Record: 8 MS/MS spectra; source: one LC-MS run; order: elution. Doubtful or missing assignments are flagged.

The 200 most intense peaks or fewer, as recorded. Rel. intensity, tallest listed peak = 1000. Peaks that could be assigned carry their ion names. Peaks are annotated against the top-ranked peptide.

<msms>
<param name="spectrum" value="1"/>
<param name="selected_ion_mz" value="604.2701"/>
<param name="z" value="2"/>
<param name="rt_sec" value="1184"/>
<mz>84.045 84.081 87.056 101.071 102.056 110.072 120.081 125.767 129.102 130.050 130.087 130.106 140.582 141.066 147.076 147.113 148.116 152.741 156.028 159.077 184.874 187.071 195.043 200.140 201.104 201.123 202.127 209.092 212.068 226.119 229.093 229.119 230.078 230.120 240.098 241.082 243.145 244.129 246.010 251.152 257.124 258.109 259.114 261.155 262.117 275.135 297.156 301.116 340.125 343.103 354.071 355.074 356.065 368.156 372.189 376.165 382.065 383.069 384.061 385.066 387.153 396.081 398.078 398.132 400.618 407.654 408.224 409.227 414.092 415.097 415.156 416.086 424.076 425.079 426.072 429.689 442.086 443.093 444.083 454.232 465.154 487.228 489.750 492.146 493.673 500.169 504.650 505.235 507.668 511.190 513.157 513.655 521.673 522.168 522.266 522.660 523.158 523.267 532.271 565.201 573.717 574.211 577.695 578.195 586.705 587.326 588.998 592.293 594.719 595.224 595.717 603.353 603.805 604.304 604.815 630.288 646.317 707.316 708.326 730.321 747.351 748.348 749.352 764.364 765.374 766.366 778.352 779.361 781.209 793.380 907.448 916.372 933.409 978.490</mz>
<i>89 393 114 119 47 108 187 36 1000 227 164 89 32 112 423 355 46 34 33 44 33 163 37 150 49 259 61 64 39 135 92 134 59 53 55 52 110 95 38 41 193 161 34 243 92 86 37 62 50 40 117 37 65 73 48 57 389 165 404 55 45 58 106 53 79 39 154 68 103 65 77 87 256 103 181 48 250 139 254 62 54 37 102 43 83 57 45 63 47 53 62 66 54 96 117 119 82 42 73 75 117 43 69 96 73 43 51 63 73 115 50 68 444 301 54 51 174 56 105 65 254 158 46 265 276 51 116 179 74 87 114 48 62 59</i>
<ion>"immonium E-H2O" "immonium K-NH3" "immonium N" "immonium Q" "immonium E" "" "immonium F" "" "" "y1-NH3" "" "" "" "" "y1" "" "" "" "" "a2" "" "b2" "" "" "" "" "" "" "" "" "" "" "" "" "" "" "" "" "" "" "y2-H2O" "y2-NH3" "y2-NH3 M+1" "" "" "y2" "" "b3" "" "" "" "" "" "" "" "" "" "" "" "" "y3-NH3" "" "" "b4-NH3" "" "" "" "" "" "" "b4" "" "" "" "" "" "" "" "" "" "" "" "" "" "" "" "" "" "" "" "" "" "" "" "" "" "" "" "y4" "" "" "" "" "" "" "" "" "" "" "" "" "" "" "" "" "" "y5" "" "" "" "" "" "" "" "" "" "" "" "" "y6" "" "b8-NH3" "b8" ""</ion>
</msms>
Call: ADNNFNKEQQ (99%)
Elemental formula: C49H74N16O20
From protein: Immunoglobulin G-binding protein A (spa, P38507)

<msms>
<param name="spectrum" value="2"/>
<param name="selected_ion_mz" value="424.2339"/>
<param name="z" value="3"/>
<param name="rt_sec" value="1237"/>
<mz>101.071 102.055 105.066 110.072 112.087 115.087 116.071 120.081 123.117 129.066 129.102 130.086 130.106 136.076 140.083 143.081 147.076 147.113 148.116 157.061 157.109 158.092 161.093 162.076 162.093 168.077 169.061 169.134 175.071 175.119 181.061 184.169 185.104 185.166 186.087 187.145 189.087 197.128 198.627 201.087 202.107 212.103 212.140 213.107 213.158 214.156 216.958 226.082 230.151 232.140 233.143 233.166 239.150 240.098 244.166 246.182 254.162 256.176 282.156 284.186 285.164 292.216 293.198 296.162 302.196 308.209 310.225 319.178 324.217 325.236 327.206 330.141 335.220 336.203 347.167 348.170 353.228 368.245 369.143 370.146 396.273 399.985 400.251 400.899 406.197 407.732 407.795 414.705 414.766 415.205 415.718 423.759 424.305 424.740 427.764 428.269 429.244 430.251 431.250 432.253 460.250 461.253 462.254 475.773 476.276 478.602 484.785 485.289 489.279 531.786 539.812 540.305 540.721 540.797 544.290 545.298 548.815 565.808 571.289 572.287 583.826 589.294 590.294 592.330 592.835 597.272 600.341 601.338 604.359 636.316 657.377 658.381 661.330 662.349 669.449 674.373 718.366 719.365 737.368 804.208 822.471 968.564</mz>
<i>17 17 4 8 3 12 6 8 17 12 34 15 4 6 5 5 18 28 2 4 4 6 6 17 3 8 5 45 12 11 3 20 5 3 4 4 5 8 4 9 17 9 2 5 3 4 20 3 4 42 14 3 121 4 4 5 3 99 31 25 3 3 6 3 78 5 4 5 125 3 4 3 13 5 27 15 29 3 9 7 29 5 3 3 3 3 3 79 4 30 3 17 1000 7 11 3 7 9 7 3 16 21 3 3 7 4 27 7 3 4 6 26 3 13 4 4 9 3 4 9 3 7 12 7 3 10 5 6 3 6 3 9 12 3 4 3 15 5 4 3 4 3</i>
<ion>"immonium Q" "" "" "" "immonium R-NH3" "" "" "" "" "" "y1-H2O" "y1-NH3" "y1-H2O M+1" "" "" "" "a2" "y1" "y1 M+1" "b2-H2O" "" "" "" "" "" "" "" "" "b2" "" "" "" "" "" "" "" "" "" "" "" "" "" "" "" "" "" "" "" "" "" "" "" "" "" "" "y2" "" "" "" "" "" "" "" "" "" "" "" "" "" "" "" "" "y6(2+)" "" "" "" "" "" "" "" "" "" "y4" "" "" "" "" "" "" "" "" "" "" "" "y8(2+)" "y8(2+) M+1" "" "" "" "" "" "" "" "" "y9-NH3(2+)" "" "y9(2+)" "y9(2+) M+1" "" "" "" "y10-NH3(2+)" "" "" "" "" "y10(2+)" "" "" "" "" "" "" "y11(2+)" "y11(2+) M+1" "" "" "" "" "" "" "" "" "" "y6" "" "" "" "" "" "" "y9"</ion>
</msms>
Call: SSQNGQLRGPVK (90%)
Elemental formula: C52H91N19O18
From protein: Probable ATP-dependent RNA helicase DDX6 (Ddx6, P54823)

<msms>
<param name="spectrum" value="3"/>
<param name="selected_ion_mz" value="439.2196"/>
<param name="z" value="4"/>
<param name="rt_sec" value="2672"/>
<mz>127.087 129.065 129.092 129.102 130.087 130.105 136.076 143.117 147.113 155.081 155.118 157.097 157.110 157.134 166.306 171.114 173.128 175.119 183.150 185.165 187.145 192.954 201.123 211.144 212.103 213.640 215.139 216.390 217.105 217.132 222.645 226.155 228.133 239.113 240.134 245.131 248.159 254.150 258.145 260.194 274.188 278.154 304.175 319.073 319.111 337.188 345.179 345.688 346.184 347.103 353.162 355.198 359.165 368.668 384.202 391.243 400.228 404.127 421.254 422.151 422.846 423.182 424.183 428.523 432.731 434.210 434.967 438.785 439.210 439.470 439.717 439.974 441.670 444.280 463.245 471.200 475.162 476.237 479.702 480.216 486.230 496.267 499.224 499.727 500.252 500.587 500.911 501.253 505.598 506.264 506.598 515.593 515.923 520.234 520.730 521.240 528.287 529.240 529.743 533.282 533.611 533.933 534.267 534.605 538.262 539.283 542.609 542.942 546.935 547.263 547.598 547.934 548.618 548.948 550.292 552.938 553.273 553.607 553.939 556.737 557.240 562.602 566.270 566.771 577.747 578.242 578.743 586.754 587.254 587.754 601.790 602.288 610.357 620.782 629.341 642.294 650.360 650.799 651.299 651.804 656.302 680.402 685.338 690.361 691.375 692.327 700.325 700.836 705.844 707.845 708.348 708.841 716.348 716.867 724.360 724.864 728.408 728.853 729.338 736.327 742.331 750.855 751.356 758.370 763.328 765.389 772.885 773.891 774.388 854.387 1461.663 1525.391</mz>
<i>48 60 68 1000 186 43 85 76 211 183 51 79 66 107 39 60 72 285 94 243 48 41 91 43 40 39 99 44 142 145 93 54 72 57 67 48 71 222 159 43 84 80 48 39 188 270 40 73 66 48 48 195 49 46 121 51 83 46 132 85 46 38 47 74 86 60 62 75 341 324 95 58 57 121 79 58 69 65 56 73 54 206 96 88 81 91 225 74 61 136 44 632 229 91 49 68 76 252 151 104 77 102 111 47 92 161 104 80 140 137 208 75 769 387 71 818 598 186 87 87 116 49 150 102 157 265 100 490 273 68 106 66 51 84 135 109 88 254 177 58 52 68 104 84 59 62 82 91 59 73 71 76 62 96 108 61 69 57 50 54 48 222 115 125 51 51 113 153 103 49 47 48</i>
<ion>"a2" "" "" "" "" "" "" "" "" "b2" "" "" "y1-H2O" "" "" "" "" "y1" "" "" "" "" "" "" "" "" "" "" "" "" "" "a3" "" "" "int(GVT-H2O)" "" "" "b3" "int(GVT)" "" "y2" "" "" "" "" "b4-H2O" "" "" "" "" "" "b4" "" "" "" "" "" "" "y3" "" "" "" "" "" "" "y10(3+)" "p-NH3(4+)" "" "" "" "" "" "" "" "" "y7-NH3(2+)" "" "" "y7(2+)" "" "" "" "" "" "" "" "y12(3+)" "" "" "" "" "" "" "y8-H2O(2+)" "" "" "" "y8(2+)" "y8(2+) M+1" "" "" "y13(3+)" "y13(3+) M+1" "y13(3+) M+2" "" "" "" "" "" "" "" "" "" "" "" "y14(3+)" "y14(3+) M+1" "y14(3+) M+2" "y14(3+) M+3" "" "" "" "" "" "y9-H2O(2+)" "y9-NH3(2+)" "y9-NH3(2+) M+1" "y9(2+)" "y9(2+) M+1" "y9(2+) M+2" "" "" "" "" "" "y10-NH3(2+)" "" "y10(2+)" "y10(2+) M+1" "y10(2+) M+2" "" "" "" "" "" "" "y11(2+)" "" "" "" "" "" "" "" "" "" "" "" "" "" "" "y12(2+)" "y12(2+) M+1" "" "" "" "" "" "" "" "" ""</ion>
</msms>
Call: PGVTVKDVNQQEFVR plus a calcium ion in place of two protons (+37.947 Da), site not determined (90%)
From protein: Small ribosomal subunit protein eS19 (Rps19, Q9CZX8)

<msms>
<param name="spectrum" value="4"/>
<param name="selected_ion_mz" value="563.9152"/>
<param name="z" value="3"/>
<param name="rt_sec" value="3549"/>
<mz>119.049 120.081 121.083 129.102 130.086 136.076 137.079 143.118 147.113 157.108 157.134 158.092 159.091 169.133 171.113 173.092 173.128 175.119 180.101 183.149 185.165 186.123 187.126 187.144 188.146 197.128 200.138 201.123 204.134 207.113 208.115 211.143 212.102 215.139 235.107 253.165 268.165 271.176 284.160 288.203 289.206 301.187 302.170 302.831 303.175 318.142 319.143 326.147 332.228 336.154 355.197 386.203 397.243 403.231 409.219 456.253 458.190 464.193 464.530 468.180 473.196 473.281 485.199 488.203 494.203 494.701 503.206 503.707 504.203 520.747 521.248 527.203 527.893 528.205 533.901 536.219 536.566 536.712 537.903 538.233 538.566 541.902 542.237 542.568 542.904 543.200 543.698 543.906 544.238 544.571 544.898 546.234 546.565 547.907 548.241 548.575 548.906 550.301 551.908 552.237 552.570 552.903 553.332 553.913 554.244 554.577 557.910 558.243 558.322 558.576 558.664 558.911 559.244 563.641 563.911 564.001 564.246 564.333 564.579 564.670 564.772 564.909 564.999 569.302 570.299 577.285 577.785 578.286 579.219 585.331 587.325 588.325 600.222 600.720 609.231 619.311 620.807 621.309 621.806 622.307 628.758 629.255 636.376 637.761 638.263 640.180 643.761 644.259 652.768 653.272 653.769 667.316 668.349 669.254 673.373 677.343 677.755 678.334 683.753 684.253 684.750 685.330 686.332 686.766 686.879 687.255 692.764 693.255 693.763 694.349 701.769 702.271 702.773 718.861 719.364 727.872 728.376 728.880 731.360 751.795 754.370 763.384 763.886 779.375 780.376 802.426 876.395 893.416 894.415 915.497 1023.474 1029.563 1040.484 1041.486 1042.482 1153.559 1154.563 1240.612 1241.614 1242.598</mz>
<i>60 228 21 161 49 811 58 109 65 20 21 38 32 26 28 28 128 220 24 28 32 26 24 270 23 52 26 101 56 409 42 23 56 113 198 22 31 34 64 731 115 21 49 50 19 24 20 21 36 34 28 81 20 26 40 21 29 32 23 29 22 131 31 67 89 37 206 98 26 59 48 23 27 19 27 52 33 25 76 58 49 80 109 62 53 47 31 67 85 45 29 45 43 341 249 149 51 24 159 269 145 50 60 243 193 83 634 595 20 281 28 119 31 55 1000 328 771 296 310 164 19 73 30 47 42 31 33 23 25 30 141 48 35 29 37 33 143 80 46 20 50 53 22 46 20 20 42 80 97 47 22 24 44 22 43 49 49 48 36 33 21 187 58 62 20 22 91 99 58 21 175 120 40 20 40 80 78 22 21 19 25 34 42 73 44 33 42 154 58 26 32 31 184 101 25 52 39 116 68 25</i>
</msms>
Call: not identified

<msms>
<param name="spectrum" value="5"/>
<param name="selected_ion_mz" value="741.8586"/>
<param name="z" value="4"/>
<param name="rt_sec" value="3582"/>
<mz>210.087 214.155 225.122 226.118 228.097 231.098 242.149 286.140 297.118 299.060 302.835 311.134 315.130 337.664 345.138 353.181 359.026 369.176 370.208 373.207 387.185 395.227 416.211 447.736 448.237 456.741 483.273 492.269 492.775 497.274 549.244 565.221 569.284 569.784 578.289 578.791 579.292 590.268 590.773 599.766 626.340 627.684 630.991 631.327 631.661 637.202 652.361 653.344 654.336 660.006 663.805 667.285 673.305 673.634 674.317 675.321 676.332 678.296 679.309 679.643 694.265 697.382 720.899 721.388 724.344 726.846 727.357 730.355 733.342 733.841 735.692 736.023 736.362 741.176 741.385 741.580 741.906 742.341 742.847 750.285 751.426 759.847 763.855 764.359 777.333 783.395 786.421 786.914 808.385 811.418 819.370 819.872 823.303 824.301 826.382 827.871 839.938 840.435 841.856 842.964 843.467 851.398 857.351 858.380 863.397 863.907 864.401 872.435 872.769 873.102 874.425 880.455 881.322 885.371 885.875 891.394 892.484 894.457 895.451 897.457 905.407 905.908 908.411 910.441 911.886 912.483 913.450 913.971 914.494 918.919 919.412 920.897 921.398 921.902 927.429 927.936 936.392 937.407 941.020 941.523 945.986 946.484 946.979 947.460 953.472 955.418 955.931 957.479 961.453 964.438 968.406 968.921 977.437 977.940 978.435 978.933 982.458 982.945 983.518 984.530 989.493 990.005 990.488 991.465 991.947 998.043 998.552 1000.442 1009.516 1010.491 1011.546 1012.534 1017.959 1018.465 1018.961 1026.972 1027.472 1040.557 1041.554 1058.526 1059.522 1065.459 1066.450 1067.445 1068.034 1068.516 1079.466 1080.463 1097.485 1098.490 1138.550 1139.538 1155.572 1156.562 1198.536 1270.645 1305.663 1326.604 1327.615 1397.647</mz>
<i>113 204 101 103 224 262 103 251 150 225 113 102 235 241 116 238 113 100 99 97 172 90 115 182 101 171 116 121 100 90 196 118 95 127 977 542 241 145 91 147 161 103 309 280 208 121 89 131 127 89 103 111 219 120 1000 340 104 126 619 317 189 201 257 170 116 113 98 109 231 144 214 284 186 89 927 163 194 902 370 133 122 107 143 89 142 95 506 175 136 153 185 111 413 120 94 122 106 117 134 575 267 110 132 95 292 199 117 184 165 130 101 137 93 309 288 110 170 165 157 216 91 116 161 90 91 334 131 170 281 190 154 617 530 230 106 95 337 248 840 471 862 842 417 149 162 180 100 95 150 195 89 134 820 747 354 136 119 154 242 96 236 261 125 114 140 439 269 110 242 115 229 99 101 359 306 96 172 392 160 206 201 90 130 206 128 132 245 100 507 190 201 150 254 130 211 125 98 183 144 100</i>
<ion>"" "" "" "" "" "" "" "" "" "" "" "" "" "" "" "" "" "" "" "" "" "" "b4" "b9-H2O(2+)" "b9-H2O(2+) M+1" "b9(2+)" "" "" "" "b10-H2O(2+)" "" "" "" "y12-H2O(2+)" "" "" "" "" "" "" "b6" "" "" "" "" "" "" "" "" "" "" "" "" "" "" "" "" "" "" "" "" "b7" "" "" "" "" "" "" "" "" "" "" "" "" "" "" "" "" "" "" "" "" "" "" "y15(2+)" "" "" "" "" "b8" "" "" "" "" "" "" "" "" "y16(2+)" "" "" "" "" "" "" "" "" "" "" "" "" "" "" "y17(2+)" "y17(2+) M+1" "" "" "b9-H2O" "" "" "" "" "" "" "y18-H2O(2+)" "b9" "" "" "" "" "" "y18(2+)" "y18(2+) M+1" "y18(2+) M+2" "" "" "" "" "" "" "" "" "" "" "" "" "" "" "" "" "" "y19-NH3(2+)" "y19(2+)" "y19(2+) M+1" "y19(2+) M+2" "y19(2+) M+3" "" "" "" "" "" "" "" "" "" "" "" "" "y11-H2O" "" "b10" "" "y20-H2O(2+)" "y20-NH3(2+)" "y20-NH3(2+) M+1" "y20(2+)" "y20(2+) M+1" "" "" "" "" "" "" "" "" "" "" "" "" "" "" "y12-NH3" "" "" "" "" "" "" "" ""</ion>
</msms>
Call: KSAEPLANTVLASETEEEGNAQALGPTAK with a calcium ion in place of two protons (+37.947 Da); the site is not settled (40%)

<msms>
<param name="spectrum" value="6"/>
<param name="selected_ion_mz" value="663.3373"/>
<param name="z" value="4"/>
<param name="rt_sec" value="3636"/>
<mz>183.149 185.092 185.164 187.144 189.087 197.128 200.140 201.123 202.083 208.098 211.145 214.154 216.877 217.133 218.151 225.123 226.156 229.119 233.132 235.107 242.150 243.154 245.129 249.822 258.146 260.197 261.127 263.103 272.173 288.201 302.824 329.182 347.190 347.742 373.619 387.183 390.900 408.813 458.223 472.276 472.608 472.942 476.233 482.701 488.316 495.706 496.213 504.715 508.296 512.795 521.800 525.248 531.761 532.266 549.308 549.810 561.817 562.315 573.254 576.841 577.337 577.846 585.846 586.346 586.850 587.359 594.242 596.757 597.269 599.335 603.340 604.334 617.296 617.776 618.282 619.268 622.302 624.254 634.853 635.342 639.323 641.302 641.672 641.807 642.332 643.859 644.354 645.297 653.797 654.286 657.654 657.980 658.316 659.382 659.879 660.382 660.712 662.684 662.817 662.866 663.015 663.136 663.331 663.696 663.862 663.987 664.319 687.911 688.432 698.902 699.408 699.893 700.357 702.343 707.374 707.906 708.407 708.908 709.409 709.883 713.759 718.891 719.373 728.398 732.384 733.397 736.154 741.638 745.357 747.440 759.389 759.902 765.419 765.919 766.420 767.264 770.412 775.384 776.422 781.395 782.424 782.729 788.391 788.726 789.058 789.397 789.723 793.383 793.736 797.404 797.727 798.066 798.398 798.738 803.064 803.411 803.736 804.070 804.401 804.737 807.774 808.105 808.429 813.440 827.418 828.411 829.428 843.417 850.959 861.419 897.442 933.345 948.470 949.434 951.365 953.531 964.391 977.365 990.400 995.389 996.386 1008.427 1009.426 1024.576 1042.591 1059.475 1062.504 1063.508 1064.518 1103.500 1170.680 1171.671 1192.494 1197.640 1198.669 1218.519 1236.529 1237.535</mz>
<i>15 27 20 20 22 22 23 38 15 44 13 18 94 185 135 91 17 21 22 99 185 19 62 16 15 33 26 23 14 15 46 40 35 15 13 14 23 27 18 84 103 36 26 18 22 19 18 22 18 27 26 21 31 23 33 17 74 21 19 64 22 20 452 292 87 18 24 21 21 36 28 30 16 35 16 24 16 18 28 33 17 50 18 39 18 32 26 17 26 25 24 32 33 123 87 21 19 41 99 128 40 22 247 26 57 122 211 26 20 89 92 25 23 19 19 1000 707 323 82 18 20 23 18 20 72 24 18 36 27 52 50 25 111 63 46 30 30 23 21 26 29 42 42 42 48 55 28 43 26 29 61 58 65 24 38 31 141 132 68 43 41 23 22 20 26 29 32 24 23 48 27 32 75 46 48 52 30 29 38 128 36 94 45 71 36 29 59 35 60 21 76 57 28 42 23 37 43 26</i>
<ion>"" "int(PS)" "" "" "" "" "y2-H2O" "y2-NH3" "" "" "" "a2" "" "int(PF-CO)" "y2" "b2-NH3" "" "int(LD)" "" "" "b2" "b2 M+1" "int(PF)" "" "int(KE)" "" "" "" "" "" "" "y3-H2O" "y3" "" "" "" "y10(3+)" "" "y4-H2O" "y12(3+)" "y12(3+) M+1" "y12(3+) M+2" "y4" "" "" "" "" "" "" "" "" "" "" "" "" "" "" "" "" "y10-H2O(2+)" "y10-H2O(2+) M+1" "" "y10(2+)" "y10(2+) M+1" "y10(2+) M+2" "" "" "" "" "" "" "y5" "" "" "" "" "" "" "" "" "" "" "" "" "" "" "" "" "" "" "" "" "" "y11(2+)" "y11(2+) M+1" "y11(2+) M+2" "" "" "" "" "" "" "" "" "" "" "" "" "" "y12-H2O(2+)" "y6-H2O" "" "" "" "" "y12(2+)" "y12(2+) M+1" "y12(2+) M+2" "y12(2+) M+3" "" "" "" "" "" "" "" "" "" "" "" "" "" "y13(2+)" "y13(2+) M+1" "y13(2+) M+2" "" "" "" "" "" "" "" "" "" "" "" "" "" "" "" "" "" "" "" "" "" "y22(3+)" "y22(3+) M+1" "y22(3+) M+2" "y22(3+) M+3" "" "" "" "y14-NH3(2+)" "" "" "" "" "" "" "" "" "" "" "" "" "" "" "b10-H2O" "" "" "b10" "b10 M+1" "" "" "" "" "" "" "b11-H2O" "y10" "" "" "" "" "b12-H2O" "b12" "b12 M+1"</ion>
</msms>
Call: LQPSSSPETGLDPFPSRILKEEAK with an aluminium ion in place of three protons (+23.958 Da); the site is not settled (40%)

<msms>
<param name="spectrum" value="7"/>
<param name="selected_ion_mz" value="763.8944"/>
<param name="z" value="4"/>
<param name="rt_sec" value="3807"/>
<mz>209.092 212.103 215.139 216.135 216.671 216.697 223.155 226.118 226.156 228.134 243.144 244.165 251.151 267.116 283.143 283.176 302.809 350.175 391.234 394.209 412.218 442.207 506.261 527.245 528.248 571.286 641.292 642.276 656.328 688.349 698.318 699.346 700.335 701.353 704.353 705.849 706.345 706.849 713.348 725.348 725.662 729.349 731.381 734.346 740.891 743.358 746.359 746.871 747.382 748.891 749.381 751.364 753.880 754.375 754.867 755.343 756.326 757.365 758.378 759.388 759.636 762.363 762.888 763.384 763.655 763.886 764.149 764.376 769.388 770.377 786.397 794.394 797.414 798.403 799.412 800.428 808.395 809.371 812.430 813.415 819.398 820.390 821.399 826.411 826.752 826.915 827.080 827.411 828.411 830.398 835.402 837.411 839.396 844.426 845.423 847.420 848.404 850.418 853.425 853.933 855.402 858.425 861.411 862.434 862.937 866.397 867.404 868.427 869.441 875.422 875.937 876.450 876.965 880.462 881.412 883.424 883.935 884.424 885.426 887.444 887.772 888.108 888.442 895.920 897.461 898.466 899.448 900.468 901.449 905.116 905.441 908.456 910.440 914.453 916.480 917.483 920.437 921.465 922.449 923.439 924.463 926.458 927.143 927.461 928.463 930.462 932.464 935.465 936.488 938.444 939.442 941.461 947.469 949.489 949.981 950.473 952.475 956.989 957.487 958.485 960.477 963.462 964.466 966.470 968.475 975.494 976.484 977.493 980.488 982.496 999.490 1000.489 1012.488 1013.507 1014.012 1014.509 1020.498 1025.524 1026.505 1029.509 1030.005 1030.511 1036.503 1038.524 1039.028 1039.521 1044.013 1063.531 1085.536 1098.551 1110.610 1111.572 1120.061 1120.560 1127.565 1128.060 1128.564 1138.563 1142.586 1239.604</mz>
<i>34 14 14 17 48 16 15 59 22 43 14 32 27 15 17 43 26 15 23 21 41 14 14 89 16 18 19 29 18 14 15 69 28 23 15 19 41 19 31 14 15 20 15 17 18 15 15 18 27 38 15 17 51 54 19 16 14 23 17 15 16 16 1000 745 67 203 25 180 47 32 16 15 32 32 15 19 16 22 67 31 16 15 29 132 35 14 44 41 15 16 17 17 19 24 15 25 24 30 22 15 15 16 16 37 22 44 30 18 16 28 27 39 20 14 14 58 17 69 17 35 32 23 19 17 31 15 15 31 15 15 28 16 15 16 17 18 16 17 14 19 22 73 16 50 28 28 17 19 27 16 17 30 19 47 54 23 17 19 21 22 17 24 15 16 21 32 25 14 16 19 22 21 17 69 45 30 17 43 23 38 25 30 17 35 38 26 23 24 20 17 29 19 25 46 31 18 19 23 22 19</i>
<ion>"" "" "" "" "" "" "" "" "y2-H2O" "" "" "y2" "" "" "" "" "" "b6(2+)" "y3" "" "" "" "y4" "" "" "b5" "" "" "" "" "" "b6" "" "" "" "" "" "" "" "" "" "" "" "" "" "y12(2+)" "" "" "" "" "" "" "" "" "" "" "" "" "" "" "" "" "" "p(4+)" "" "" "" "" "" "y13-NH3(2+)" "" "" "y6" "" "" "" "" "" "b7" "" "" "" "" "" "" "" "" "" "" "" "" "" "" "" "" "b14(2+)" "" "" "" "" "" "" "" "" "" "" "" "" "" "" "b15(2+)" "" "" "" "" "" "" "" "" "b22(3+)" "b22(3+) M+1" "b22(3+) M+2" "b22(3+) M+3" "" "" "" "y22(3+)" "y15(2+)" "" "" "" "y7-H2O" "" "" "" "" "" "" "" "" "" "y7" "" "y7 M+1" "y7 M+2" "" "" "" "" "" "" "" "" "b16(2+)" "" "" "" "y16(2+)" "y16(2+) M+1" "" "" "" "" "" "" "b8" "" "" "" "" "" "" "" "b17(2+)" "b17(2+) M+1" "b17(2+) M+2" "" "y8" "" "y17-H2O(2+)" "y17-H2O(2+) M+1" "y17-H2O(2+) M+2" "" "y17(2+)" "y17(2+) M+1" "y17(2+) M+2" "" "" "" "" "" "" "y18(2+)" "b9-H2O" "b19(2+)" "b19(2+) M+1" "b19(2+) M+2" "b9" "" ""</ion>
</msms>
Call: TRPSEQLYYLSRAQGFQVEYKDFPK as its M+2 isotope (99%)
Elemental formula: C140H208N36O41
From protein: Double-stranded RNA-binding protein Staufen homolog 1 (Stau1, Q9Z108)

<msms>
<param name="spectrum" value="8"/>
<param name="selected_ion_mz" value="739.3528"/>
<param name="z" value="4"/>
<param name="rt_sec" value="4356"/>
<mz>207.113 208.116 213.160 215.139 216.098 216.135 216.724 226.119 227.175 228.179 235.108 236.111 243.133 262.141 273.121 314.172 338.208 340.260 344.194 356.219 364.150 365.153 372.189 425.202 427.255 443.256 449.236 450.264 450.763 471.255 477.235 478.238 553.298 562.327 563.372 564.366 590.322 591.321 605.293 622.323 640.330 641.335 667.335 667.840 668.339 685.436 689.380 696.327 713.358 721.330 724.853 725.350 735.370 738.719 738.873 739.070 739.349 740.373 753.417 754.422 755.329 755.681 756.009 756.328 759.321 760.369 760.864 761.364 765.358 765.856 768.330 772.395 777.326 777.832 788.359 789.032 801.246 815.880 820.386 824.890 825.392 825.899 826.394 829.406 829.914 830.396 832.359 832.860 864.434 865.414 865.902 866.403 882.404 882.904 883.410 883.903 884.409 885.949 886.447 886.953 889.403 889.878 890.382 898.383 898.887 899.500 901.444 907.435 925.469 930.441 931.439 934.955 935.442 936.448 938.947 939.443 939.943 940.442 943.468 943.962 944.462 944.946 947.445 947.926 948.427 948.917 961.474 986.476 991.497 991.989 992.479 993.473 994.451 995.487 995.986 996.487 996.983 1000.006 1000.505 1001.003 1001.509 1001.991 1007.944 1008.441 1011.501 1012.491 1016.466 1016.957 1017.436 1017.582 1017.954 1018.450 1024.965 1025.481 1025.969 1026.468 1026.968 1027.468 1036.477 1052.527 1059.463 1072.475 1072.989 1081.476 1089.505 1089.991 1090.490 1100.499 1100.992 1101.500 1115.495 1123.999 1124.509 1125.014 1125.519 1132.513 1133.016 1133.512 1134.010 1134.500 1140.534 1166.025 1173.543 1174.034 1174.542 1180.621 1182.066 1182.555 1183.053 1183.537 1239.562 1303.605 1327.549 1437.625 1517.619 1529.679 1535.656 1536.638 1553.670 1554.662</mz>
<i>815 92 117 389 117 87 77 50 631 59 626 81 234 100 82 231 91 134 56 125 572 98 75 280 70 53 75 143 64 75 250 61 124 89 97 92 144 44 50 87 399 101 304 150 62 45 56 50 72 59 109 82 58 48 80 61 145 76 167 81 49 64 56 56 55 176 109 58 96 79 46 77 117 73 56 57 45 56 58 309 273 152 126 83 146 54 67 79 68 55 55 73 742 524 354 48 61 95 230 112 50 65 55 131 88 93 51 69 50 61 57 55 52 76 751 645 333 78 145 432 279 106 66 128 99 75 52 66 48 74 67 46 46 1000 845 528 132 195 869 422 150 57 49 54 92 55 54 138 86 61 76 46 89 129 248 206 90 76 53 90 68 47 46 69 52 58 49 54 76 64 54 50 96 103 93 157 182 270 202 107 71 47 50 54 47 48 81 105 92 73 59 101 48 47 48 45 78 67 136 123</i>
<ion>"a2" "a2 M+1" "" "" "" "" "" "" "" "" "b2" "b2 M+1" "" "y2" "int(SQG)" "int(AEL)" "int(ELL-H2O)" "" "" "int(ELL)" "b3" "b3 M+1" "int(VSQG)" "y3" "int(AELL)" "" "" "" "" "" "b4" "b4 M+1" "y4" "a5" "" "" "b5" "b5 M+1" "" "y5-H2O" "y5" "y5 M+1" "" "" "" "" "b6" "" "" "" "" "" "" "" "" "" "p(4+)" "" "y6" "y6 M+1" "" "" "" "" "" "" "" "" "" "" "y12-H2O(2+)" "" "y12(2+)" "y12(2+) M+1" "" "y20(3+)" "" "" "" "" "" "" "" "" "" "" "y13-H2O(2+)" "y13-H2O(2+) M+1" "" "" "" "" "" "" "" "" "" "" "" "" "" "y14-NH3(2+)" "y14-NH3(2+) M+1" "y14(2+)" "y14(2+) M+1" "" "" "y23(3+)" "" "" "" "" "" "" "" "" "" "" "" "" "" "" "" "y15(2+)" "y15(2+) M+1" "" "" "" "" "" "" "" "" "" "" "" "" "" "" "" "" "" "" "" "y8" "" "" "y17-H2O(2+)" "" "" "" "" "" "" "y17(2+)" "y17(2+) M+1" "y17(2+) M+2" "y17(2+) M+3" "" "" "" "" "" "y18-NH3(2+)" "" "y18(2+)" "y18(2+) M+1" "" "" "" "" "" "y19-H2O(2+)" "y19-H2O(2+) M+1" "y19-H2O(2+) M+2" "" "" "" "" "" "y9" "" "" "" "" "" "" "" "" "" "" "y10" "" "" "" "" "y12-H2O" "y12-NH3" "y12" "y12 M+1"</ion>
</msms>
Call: YAELLVSQGVVNQPEYEEEISKYDK + an aluminium ion in place of three protons (+23.958 Da) (site open) (90%)
From protein: 2-oxoglutarate dehydrogenase complex component E1 (Ogdh, Q60597)

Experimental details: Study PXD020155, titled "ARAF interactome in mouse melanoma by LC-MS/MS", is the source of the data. The sample comes from Mus musculus. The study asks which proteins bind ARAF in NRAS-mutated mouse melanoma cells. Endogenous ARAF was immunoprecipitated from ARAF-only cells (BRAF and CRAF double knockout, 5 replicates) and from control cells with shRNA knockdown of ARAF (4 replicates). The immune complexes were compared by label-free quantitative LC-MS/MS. Conditions of this sample: strain: NRAS-mutated mouse melanoma cells; material: cultured melanoma cells; medium: HAM F-12 with 10% fetal bovine serum; extract: anti-ARAF immunoprecipitation, on-bead tryptic digest. The digesting enzyme was trypsin. Acquisition: HCD on Q Exactive HF-X.